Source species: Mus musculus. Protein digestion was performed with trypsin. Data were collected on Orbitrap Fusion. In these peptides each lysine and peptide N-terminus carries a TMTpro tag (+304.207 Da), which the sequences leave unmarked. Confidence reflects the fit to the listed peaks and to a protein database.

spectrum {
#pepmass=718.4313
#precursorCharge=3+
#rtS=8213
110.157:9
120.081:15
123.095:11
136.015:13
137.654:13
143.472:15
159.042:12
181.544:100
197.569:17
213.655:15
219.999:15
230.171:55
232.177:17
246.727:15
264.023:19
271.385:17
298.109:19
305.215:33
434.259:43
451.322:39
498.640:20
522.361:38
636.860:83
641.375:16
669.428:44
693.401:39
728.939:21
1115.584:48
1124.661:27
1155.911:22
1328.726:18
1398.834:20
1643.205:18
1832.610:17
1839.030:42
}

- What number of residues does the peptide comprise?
  It has 11 residues.

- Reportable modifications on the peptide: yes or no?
  No modifications to list.

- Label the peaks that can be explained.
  {"immonium F": 120.081, "intact tag": 305.215, "b1": 434.259, "y1": 451.322, "y2": 522.361, "b6 2+": 636.860, "y3": 669.428, "b7 2+": 693.401, "y8": 1124.661}

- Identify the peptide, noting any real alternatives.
    EYKAGDLVFAK, confident

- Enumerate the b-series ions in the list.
  b1, b6 and b7.